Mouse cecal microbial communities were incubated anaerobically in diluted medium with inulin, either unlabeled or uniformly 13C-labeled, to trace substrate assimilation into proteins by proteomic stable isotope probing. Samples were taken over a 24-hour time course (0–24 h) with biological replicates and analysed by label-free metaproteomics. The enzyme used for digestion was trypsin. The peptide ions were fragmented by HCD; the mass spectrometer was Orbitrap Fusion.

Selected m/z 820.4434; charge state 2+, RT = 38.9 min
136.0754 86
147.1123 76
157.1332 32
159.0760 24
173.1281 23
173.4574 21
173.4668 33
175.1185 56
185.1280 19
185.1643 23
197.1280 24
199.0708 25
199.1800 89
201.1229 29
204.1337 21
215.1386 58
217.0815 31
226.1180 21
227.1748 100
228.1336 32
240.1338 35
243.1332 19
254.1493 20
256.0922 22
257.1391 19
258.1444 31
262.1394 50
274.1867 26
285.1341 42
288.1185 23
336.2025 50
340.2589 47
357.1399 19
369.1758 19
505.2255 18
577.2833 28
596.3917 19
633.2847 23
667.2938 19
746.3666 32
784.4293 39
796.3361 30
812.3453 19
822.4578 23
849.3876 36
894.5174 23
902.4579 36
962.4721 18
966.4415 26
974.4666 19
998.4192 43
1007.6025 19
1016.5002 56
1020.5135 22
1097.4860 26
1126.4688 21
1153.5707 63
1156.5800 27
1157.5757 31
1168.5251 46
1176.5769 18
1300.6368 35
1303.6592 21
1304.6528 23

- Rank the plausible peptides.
  1) IILFHNGVIQQDDK: 0.99

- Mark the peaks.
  {"y1 +K": 147.1123, "y2 +D": 262.1394, "y4 +QD": 505.2255, "y5 +Q": 633.2847, "y6 +I": 746.3666, "y8 +GV": 902.4579, "y9 +N": 1016.5002, "y10^2 +H": 577.2833, "y11 +F": 1300.6368, "b2 +II": 227.1748, "b3 +L": 340.2589, "b8": 894.5174, "b9 +I": 1007.6025, "a2": 199.1800}

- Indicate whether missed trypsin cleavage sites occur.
  Zero.

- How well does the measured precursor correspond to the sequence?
  Expected m/z 820.4438; deviation -0.4 ppm.

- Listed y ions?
  y1, y2, y4, y5, y6, y8, y9, y10 and y11.

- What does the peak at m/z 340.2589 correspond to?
  The peak at m/z 340.2589 is b3: the first 3 residues (IIL), charge 1+.